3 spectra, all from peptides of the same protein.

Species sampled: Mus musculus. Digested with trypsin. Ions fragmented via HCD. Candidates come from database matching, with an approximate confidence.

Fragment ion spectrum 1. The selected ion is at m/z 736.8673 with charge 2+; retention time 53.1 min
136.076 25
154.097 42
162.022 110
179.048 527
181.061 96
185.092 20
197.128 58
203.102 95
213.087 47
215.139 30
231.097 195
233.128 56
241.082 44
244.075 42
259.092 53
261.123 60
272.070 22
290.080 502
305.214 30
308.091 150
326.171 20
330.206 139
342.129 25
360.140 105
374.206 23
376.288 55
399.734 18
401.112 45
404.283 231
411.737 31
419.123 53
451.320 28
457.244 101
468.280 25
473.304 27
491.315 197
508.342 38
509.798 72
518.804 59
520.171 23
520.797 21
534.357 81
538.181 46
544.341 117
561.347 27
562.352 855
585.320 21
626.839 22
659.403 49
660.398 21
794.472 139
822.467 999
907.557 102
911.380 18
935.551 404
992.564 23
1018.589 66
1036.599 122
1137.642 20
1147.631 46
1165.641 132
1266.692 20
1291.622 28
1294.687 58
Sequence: (+304.21)-VSAPYITEEC(+57.02)
Reliability: very high, 99%
Matched peaks:
- imm(Y), 136.076
- y1, 179.048
- internal-IT-H2O, 197.128
- internal-TE-CO, 203.102
- internal-TE-H2O, 213.087
- internal-IT, 215.139
- internal-TE, 231.097
- internal-PY-CO, 233.128
- internal-EE-H2O, 241.082
- internal-EE, 259.092
- internal-PY, 261.123
- y2-H2O, 290.080
- intact tag, 305.214
- y2, 308.091
- internal-TEE-H2O, 342.129
- internal-TEE, 360.140
- internal-PYI, 374.206
- a1, 376.288
- b1, 404.283
- y3-H2O, 419.123
- b2-H2O, 473.304
- b2, 491.315
- y4-H2O, 520.171
- a3, 534.357
- y4, 538.181
- b3-H2O, 544.341
- b3, 562.352
- b4, 659.403
- a5, 794.472
- b5, 822.467
- a6, 907.557
- y7, 911.380
- b6, 935.551
- b7-H2O, 1018.589
- b7, 1036.599
- a8, 1137.642
- b8-H2O, 1147.631
- b8, 1165.641
- a9, 1266.692
- b9, 1294.687

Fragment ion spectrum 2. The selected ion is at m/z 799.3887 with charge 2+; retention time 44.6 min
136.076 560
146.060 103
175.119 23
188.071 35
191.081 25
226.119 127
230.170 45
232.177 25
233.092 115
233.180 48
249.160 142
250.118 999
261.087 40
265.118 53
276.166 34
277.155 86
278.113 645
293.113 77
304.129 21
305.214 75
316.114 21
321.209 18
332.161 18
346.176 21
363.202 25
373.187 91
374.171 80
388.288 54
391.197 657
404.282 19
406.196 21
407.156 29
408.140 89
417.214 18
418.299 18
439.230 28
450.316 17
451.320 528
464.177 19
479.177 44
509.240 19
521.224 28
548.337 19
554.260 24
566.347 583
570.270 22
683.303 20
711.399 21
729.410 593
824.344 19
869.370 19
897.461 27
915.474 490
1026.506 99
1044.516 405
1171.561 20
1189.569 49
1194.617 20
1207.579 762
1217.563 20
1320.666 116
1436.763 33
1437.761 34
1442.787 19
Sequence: NYIYEDAYDK(+304.21)
Reliability: very high, 99%
Matched peaks:
- imm(Y), 136.076
- internal-YI-CO, 249.160
- a2, 250.118
- b2-NH3, 261.087
- internal-YE-CO, 265.118
- internal-YI, 277.155
- b2, 278.113
- internal-YE, 293.113
- intact tag, 305.214
- internal-EDA, 316.114
- a3, 363.202
- b3-H2O, 373.187
- b3-NH3, 374.171
- b3, 391.197
- internal-IYE, 406.196
- internal-YED, 408.140
- y1, 451.320
- internal-YEDA, 479.177
- internal-IYED, 521.224
- y2-H2O, 548.337
- b4, 554.260
- y2, 566.347
- b5, 683.303
- y3-H2O, 711.399
- y3, 729.410
- b7, 869.370
- y5-H2O, 897.461
- y5, 915.474
- y6-H2O, 1026.506
- y6, 1044.516
- y7-H2O, 1189.569
- y7, 1207.579
- y8, 1320.666

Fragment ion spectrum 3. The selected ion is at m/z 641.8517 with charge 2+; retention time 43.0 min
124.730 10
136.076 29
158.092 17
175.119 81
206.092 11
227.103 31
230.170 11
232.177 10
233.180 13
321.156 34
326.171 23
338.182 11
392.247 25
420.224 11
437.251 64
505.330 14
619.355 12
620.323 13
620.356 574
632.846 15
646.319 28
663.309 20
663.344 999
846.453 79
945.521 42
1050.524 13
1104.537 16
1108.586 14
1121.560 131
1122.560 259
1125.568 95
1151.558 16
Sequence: (+304.21)-SLDPEVYR
Reliability: very high, 99%
Matched peaks:
- imm(Y), 136.076
- y1-NH3, 158.092
- y1, 175.119
- internal-PE, 227.103
- y2-NH3, 321.156
- internal-LDP, 326.171
- y2, 338.182
- b1, 392.247
- y3-NH3, 420.224
- y3, 437.251
- b2, 505.330
- b3, 620.356
- precursor-H2O^2+, 632.846
- y5-NH3, 646.319
- y5, 663.344
- b5, 846.453
- b6, 945.521
- b7, 1108.586

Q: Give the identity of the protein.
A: Ubiquitin-protein ligase E3C (Ube3c, Q80U95).

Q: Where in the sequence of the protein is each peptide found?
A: VSAPYITEEC (386-395), NYIYEDAYDK (730-739), SLDPEVYR (861-868).

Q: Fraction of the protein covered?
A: Residues covered: 28; residues in the protein: 1083; coverage: 3%.